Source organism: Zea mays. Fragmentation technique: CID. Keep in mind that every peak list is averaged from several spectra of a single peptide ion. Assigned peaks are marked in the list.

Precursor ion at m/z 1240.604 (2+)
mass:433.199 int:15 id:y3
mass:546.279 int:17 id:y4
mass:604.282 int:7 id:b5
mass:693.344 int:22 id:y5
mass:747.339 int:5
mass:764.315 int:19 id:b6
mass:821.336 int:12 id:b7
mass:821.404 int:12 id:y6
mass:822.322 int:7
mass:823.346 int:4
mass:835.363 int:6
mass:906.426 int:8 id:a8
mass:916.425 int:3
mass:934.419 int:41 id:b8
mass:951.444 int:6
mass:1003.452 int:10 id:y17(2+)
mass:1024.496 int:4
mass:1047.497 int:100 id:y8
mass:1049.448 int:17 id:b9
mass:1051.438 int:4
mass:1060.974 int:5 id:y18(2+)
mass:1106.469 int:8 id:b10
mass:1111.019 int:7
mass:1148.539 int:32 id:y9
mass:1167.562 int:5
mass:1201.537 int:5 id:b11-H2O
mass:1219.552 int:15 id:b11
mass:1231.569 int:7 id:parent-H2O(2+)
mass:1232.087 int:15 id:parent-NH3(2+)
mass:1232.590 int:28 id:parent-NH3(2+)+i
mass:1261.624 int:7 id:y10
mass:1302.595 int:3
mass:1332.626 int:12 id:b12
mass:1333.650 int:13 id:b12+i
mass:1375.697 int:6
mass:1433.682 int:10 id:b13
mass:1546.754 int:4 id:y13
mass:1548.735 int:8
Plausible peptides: {"IFVDEC[+57.0215]GLN[+0.9840]GLLTPEQFLEER": "confident"}
Calculated monoisotopic mass: 2479.1941 Da; Bond coverage: 15 of 20; Order not fixed by the main ion series: I1-V3, P14-E15, E19-R21